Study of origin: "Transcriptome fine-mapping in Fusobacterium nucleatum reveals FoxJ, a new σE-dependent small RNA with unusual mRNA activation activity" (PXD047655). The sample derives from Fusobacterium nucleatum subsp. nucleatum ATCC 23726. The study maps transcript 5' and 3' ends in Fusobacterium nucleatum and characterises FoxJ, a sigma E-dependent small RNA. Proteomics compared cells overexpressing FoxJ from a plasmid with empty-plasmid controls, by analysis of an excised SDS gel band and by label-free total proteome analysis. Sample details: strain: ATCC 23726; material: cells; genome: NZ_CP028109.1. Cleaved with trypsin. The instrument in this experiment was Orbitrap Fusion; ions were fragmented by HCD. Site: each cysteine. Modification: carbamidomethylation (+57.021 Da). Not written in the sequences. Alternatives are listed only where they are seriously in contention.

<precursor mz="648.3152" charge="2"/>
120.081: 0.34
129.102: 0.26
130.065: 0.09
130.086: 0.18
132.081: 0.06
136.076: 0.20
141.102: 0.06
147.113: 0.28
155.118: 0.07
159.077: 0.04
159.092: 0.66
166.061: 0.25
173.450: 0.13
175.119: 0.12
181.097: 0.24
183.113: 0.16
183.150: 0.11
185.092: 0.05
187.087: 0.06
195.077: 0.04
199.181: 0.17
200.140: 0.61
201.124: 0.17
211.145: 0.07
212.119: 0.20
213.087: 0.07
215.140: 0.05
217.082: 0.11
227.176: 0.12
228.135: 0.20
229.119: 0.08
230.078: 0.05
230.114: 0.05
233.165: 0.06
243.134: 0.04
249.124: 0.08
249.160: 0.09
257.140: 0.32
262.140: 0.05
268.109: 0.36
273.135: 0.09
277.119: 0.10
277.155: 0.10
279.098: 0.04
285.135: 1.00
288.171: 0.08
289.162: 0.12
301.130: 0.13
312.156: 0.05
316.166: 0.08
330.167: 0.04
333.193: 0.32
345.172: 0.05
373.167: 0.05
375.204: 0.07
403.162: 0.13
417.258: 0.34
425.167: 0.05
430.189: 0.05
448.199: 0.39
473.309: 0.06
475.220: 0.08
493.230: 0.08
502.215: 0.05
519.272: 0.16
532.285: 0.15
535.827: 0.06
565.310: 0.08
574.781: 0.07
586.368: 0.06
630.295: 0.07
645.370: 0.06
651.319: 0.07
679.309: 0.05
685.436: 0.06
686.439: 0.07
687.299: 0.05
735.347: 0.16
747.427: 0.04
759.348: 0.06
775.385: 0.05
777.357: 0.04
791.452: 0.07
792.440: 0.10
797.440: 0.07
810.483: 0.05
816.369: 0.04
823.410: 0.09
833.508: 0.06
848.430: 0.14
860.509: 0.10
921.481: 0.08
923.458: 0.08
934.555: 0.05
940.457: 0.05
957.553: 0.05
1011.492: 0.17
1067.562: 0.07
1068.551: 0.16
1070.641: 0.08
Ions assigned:
- y1 +K, 147.11
- y2 +W, 333.19
- y3 +W, 519.27
- y5 +SE, 735.35
- y6 +I, 848.43
- y7 +Y, 1011.49
- y8++ +H, 574.78
- b2 +FH, 285.14
- b3 +Y, 448.20
- b6 +ISE, 777.36
- y1-H2O, 129.10
- y1-NH3, 130.09
- y2-NH3, 316.17
- b3-H2O, 430.19
- b6-H2O, 759.35
- a2, 257.14
- internal-ISE-H2O, 312.16
- internal-ISE, 330.17
- internal-SEW, 403.16
- internal-YISE, 493.23
- immonium F, 120.08
- immonium Y, 136.08
- immonium W, 159.09
Plausible peptides:
1. FHYISEWWK 0.99
Formula: C66H82N14O14 | Calculated mass: 1294.6135 Da | Share of listed intensity explained: 40% | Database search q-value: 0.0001 | Species: Fusobacterium nucleatum | Measured neutral mass: 1294.616 Da